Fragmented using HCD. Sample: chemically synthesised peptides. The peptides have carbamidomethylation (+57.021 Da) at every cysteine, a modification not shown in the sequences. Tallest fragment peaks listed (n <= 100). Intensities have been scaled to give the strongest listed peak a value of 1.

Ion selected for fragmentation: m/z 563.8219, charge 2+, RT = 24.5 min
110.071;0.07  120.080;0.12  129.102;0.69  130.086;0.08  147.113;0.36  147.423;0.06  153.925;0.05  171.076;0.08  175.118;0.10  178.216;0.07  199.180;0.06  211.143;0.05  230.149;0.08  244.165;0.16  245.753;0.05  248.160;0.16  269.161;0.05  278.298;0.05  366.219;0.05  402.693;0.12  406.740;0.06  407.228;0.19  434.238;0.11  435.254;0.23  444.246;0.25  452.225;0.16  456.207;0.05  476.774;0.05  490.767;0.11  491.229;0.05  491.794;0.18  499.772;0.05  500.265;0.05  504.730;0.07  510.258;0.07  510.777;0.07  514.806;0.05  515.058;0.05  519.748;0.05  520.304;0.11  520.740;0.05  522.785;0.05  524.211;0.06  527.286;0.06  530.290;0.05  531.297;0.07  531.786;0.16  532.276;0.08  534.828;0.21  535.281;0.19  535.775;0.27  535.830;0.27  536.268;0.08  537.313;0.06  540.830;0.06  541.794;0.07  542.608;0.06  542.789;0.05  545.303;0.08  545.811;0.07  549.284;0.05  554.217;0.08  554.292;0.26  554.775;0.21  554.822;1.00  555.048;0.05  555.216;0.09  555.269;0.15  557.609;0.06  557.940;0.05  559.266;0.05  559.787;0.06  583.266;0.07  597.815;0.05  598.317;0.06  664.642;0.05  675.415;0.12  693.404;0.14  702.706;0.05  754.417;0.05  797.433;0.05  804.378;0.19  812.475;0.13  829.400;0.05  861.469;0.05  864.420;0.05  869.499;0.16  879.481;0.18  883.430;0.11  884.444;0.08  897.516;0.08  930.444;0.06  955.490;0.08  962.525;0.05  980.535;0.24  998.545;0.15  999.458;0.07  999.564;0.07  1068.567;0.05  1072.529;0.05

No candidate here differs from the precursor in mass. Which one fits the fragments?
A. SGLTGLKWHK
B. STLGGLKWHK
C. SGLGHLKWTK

C
Ion matches (b and y): 7 for A, 4 for B and 15 for C.

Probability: 99%
Matched peaks: 110.07 = immonium H, 129.10 = y(1)-H2O, 130.09 = y(1)-NH3, 147.11 = y(1), 230.15 = a(3), 248.16 = y(2), 406.74 = y(6) 2+, 434.24 = y(3), 435.25 = y(7) 2+, 452.23 = b(5), 490.77 = b(9) 2+, 491.79 = y(8) 2+, 520.30 = y(9) 2+, 545.30 = y(4)-NH3, 554.82 = p-H2O 2+, 675.42 = y(5), 693.40 = b(7), 812.48 = y(6), 861.47 = b(8)-H2O, 869.50 = y(7), 879.48 = b(8), 962.53 = b(9)-H2O, 980.54 = b(9)